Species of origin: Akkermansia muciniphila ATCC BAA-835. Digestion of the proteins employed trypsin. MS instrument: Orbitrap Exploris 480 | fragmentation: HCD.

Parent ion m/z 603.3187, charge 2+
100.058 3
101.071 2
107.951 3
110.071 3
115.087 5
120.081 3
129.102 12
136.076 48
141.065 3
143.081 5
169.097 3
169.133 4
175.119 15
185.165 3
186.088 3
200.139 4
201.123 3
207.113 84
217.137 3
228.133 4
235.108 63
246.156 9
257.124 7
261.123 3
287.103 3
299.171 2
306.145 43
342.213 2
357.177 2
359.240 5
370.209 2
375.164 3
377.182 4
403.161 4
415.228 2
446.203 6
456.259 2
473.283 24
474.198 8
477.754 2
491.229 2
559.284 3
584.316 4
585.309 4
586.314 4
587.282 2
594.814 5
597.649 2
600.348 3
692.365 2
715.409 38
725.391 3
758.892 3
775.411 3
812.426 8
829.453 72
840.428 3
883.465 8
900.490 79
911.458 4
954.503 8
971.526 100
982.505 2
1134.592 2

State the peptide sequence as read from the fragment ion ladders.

The precursor is at m/z 603.3187, its charge is 2+, and its neutral mass is 1204.623 Da.

y series, reading in from the C-terminus, initial value water plus a proton (19.018):
y1 175.119: +156.101 = R
y2 246.156: +71.037 = A
y3 359.240: +113.084 = L/I
y4 473.283: +114.043 = N
y6 715.409: +242.126 = tentatively E + L/I, or K + N, order unknown
y7 829.453: +114.044 = N
y8 900.490: +71.037 = A
y9 971.526: +71.036 = A
y10 1134.592: +163.066 = Y
From the last y ion up to MH+: 71.04 = A

The b-ion series, read from the N-terminus, with a start of 1.007 (one proton):
b2 235.108: +234.101 = tentatively A + Y, or F + S, or H + P, order unknown
b3 306.145: +71.037 = A
b4 377.182: +71.037 = A
b5 491.229: +114.047 = N

That gives AYAAN[242.126 Da]NLAR; these steps do not settle the rest. L stands for leucine or isoleucine, which have the same mass.

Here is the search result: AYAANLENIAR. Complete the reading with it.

Gap 242.126 -> LE (242.127)
Its calculated mass is 1204.620 Da, and the precursor gives 1204.623.

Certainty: firm
Annotation: 115.087 is int AA-CO, 136.076 is imm. Y, 143.081 is int AA, 175.119 is y1, 186.088 is int AN, 200.139 is int NL-CO, 207.113 is a2, 228.133 is int NL, 235.108 is b2, 246.156 is y2, 257.124 is int AAN, 299.171 is int ANL, 306.145 is b3, 342.213 is y3-NH3, 357.177 is int NLE, 359.240 is y3, 370.209 is int AANL, 377.182 is b4, 415.228 is y7^2, 456.259 is y4-NH3, 473.283 is y4, 474.198 is b5-NH3, 477.754 is y9-NH3^2, 491.229 is b5, 559.284 is y10-NH3^2, 584.316 is y5-H2O, 587.282 is b6-NH3, 715.409 is y6, 812.426 is y7-NH3, 829.453 is y7, 883.465 is y8-NH3, 900.490 is y8, 954.503 is y9-NH3, 971.526 is y9, 1134.592 is y10